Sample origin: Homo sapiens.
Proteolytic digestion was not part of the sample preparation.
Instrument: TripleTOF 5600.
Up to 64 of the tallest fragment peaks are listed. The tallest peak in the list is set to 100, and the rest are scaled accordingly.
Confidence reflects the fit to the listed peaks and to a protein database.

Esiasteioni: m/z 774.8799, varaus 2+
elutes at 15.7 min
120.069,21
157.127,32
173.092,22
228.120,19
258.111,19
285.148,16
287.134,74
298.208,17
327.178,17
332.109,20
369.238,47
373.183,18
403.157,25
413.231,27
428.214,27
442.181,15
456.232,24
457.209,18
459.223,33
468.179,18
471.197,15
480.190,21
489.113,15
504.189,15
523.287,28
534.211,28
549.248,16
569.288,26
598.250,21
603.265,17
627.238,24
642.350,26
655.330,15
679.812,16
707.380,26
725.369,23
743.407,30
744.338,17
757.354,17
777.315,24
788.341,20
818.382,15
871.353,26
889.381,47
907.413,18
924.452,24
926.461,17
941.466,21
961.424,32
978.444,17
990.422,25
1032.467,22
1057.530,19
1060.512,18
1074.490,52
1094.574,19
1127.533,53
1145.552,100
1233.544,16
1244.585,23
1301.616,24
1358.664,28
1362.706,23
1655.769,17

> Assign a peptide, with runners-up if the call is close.
AILDQTTSEDAVGGAT
Estimated probability: 0.99

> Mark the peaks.
y1: 120.07
y2-H2O: 173.09
y4-H2O: 287.13
b3: 298.21
internal SED: 332.11
b4: 413.23
b5-H2O: 523.29
b6: 642.35
b7-H2O: 725.37
b7: 743.41
y9-H2O: 788.34
y10-H2O: 889.38
y10: 907.41
b9-H2O: 941.47
y11-H2O: 990.42
b10: 1074.49
b11-H2O: 1127.53
b11: 1145.55
y13-H2O: 1233.54
b12: 1244.59
b13: 1301.62
b14: 1358.66

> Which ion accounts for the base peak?
m/z 1145.552 is b11: the first 11 residues (AILDQTTSEDA), charge 1+.

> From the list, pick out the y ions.
y1 and y10.